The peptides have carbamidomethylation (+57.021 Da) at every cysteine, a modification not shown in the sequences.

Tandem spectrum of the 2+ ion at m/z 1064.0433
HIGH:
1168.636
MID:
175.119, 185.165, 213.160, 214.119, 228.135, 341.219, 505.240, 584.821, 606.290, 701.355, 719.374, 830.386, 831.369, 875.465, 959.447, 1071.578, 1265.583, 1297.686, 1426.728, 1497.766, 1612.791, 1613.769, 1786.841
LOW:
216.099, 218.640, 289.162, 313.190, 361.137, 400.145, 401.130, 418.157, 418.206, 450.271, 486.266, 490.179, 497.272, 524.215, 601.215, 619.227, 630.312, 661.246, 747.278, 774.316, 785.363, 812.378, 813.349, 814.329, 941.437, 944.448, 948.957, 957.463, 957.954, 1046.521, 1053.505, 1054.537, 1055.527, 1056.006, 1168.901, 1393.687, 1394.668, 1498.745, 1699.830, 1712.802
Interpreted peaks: 175.12 = y1; 289.16 = y2; 418.21 = y3; 505.24 = y4; 606.29 = y5; 719.37 = y6; 875.47 = y8; 1071.58 = y10; 1168.64 = y11; 584.82 = y11++; 1297.69 = y12; 1426.73 = y13; 1497.77 = y14; 1612.79 = y15; 1699.83 = y16; 1786.84 = y17; 957.95 = y18++; 213.16 = b2; 341.22 = b3; 630.31 = b6; 701.36 = b7; 830.39 = b8; 959.45 = b9; 948.96 = y18-H2O++; 497.27 = b5-H2O; 812.38 = b8-H2O; 941.44 = b9-H2O; 185.17 = a2; 1055.53 = prec-NH3++; 216.10 = int. QS; 228.14 = int. VQ; 361.14 = int. SSDA; 418.16 = int. QSSD; 450.27 = int. PPVGV
Peptide call: IVQSSDAEEPPVGVLTSENR [0.99]
Modifications: none; Cleavages seen: 16 of 19; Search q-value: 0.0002; From protein: Choline/carnitine acyltransferase domain-containing protein (NEMVEDRAFT_v1g163430, A7RW66); Measured neutral mass: 2126.072 Da

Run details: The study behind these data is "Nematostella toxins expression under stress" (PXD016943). The biological source of the sample is Nematostella vectensis. Conditions of this sample: material: whole polyps (3 females pooled); strain: North Carolina population; treatment: control (20 °C, normal conditions). The proteins were cleaved with trypsin. Instrument: Q Exactive (fragmentation by HCD).